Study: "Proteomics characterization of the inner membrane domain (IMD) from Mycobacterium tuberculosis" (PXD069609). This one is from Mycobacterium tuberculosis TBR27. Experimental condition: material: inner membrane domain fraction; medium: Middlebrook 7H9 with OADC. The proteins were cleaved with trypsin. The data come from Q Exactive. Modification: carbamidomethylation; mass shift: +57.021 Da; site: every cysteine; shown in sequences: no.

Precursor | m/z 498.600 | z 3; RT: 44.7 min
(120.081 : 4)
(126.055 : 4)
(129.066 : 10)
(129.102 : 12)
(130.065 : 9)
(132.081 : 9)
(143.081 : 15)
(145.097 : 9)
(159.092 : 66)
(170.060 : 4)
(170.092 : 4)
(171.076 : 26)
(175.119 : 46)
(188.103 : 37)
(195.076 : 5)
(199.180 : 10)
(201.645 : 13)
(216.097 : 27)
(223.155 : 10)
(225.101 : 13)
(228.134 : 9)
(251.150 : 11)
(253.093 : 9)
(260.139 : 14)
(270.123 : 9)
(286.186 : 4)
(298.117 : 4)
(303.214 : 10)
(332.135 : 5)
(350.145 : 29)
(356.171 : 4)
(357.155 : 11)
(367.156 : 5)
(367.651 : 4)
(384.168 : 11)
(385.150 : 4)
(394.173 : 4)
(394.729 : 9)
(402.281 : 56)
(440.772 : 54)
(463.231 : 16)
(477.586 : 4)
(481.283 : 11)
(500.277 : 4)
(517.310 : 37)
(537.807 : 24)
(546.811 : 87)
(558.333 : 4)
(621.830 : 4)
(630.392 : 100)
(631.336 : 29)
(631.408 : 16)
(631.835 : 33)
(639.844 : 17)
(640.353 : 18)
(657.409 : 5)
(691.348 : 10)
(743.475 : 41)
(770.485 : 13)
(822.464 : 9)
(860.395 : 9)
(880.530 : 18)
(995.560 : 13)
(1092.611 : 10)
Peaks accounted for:
| m/z | ion |
|---|---|
| 175.119 | y1 |
| 303.214 | y2 |
| 402.281 | y3 |
| 201.645 | y3^2 |
| 517.310 | y4 |
| 630.392 | y5 |
| 743.475 | y6 |
| 880.530 | y7 |
| 440.772 | y7^2 |
| 995.560 | y8 |
| 1092.611 | y9 |
| 546.811 | y9^2 |
| 639.844 | y10^2 |
| 216.097 | b2 |
| 286.186 | y2-NH3 |
| 500.277 | y4-NH3 |
| 537.807 | y9-H2O^2 |
| 631.336 | y10-NH3^2 |
| 384.168 | b3-H2O |
| 385.150 | b3-NH3 |
| 367.156 | b6-H2O^2 |
| 367.651 | b6-NH3^2 |
| 188.103 | a2 |
| 223.155 | internal HI-CO |
| 225.101 | internal DH-CO |
| 251.150 | internal HI |
| 253.093 | internal DH |
| 350.145 | internal PDH |
| 463.231 | internal PDHI |
| 691.348 | internal PDHIID |
| 159.092 | W immonium |
| 631.835 | y10-NH3^2 isotope |
| 640.353 | y10^2 isotope |
Plausible peptides:
1. NTWPDHIIDVKR (confidence 99%)
PTMs: none | Calculated monoisotopic mass: 1492.7787 Da | Intensity explained: 77% | Backbone bonds with an ion: 10 of 11 | Order not fixed by the main ion series: N1-T2